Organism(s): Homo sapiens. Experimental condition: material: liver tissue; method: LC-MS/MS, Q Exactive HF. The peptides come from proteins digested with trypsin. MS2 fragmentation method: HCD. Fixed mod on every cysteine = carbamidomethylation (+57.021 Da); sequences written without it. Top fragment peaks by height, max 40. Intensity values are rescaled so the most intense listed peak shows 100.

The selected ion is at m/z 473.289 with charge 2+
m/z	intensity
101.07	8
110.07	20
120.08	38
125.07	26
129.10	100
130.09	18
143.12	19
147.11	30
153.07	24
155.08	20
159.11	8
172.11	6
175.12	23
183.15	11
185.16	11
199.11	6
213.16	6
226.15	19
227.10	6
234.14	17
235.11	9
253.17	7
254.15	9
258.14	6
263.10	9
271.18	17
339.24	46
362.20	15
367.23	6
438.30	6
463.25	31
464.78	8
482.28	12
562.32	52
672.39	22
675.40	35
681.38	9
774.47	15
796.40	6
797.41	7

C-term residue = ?
Lysine (K)

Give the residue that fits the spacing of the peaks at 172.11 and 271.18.
The difference is 99.07, which corresponds to valine (V), residue mass 99.07.

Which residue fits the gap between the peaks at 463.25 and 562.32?
Difference 99.07, in line with valine (V) (residue mass 99.07).

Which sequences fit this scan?
(+43.01)-KVIVTGASK 0.99

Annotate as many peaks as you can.
* 129.10 = y1-H2O
* 130.09 = y1-NH3
* 147.11 = y1
* 172.11 = b1
* 234.14 = y2
* 253.17 = b2-H2O
* 254.15 = b2-NH3
* 258.14 = internal VTG
* 271.18 = b2
* 362.20 = y4
* 367.23 = b3-NH3
* 463.25 = y5
* 464.78 = prec-NH3²⁺
* 562.32 = y6
* 675.40 = y7
* 774.47 = y8

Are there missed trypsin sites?
Count: 1. Location: after K1.